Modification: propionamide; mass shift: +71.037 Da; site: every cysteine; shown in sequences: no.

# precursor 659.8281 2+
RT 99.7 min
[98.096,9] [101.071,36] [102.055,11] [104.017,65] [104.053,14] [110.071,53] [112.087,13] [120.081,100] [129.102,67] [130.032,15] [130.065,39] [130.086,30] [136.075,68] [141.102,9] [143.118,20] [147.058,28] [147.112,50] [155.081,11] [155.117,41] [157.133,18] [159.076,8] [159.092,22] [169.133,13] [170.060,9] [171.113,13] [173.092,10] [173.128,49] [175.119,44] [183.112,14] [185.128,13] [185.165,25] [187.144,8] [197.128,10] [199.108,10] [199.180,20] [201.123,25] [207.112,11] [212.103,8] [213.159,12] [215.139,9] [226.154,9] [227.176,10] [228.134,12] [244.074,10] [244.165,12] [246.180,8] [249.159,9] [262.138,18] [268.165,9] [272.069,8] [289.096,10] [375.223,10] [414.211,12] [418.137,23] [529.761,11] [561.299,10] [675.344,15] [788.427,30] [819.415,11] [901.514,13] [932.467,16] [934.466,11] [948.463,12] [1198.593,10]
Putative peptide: CNEIINWLDK
How sure: very strong, 99%
PTMs: only the fixed ones
Chemical formula: C58H91N15O18S
Monoisotopic mass: 1317.6387 Da
Matched intensity: 27%
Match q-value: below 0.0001
Taxon: Homo sapiens
Measured neutral mass: 1317.642 Da
Order not shown by the fragments: C1-N2
Peaks accounted for:
m/z 102.06: immonium E
m/z 129.10: y1-H2O
m/z 130.09: y1-NH3
m/z 147.06: a1
m/z 147.11: y1
m/z 159.09: immonium W
m/z 262.14: y2
m/z 272.07: b2-NH3
m/z 289.10: b2
m/z 375.22: y3
m/z 414.21: int. INW
m/z 418.14: b3
m/z 561.30: y4
m/z 675.34: y5
m/z 788.43: y6
m/z 901.51: y7

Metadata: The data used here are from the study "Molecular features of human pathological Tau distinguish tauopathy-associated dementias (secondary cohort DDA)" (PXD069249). The material is from Homo sapiens. Experimental condition: material: brain tissue, Brodmann area 39; extract: sarkosyl-insoluble fraction; clinical group: progressive supranuclear palsy. The protease here was trypsin. Setup: Q Exactive HF, HCD.